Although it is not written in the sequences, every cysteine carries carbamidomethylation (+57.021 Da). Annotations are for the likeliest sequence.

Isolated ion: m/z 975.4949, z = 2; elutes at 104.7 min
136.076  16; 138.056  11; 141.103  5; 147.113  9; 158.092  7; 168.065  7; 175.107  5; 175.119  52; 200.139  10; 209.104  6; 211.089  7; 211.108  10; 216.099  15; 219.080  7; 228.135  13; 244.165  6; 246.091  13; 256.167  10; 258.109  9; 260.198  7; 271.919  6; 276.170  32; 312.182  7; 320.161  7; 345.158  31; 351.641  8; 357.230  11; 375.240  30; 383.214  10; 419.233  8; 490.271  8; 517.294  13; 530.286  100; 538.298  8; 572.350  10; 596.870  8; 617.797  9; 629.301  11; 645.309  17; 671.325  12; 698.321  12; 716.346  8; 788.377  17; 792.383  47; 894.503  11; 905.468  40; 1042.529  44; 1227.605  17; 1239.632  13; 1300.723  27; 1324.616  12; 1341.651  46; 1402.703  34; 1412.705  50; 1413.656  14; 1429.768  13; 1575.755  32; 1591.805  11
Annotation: {"y4": 530.29, "y1": 175.12, "y12": 1412.71, "y6": 792.38, "y11": 1341.65, "y8": 1042.53, "y7": 905.47, "b12-H2O": 1402.70, "b2": 276.17, "y13": 1575.76, "b3": 375.24, "y10": 1227.61, "y13++": 788.38, "y5": 645.31, "imm Y": 136.08, "y12-NH3++": 698.32, "y11-NH3": 1324.62, "y11++": 671.33, "b3-H2O": 357.23, "y3": 383.21, "b4": 538.30, "y2": 312.18, "y1-NH3": 158.09, "internal-AH": 209.10}
Peptide matches: {"FKVYANGQHLFDFAHR": "secure"}
Modifications: none | Elemental formula: C92H128N26O22 | Calculated monoisotopic mass: 1948.9696 Da | Mass error: +2.9 ppm | Explained intensity: 65% | Backbone bonds with an ion: 13 of 15 | Source protein: Galectin-4 (LGALS4, P56470) | Position in protein: 285-300 | Species: Homo sapiens | Residues whose order the peaks leave open: F1-K2, G7-Q8

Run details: Species sampled: Homo sapiens. The peptides result from digestion with trypsin. The fragmentation method was HCD.